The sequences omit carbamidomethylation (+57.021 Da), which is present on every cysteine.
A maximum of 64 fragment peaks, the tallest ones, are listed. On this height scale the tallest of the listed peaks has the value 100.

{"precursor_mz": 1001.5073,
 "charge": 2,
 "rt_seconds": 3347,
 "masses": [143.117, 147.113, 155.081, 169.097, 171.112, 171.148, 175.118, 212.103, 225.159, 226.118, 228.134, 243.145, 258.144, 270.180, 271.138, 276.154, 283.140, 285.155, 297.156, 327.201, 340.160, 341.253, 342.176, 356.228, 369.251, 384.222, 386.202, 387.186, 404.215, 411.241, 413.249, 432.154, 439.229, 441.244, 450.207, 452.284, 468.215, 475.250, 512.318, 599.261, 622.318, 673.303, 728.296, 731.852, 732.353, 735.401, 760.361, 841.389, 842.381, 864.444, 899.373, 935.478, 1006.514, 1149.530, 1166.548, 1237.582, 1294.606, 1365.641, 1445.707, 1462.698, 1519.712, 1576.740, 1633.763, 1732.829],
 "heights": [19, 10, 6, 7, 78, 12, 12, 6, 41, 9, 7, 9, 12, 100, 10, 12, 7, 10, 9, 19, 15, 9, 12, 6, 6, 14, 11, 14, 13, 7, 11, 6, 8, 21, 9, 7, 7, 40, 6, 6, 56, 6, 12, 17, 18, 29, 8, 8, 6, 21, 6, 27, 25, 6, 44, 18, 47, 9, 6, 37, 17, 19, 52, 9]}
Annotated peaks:
mz,ion
147.113,y_1 +K
276.154,y_2 +E
404.215,y_3 +Q
475.250,y_4 +A
622.318,y_5 +F
735.401,y_6 +I
864.444,y_7 +E
935.478,y_8 +A
1006.514,y_9 +A
1166.548,y_10 +C
1237.582,y_11 +A
1294.606,y_12 +G
1365.641,y_13 +A
1462.698,y_14 +P
731.852,y_14 2+
1519.712,y_15 +G
760.361,y_15 2+
1576.740,y_16 +G
1633.763,y_17 +G
1732.829,y_18 +V
171.112,b_2 +VA
270.180,b_3 +V
369.251,b_4 +V
258.144,y_2-H2O
386.202,y_3-H2O
387.186,y_3-NH3
1149.530,y_10-NH3
143.117,a_2
341.253,a_4
155.081,internal-GP
169.097,internal-PA
212.103,internal-GGP
226.118,internal-GPA
271.138,internal-VGGG
283.140,internal-GGPA
297.156,internal-PAGA
327.201,internal-AVVG
432.154,internal-CAAE
732.353,y_14 2+ M+1
Proposed peptide: VAVVGGGPAGACAAEIFAQEK
Chance of being right: 99%
Mods: only the fixed ones; Elemental formula: C87H140N24O28S; Calculated mass: 2000.9990 Da; Bond coverage: 19 of 20; Protein: FAD-binding domain-containing protein (PTTT1_LOCUS1494, A0A8J9WYH3); Species: Phaeodactylum tricornutum; Precursor neutral mass: 2001.000 Da; Order not shown by the fragments: V1-A2

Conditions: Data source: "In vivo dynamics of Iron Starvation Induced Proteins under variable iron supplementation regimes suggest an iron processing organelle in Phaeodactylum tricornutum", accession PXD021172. Organism(s): Phaeodactylum tricornutum. The sample: material: cells. Protease used: trypsin. Acquired on Q Exactive Plus.